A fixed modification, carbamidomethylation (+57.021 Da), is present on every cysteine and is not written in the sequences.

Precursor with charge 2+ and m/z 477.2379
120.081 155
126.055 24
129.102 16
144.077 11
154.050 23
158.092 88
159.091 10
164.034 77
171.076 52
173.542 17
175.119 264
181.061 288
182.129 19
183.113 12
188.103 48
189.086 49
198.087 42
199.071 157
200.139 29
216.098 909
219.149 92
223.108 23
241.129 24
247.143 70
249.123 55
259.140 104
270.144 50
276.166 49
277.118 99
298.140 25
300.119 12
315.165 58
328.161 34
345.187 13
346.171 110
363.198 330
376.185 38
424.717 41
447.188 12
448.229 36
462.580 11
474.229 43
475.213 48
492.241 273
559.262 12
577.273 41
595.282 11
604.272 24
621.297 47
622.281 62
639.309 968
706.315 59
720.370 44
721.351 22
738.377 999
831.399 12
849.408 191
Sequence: SQVFESTR - 0.99
Molecular formula: C40H64N12O15
Calculated monoisotopic mass: 952.4614 Da
Mass error: -0.2 ppm
Intensity explained: 86%
Bond coverage: 6 of 7
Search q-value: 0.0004
Order not fixed by the main ion series: S1-Q2
Fragment assignments: [(120.081, "imm F"), (158.092, "y(1)-NH3"), (171.076, "internal ST-H2O"), (175.119, "y(1)"), (188.103, "a(2)"), (189.086, "internal ST"), (198.087, "b(2)-H2O"), (199.071, "b(2)-NH3"), (216.098, "b(2)"), (219.149, "internal VF-CO"), (247.143, "internal VF"), (249.123, "internal FE-CO"), (259.140, "y(2)-NH3"), (276.166, "y(2)"), (277.118, "internal FE"), (298.140, "b(3)-NH3"), (315.165, "b(3)"), (345.187, "y(3)-H2O"), (346.171, "y(3)-NH3"), (363.198, "y(3)"), (376.185, "internal VFE"), (424.717, "y(7)-H2O++"), (474.229, "y(4)-H2O"), (475.213, "y(4)-NH3"), (492.241, "y(4)"), (621.297, "y(5)-H2O"), (622.281, "y(5)-NH3"), (639.309, "y(5)"), (720.370, "y(6)-H2O"), (721.351, "y(6)-NH3"), (738.377, "y(6)"), (849.408, "y(7)-NH3")]

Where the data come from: The protease used was trypsin. MS used: Orbitrap Fusion.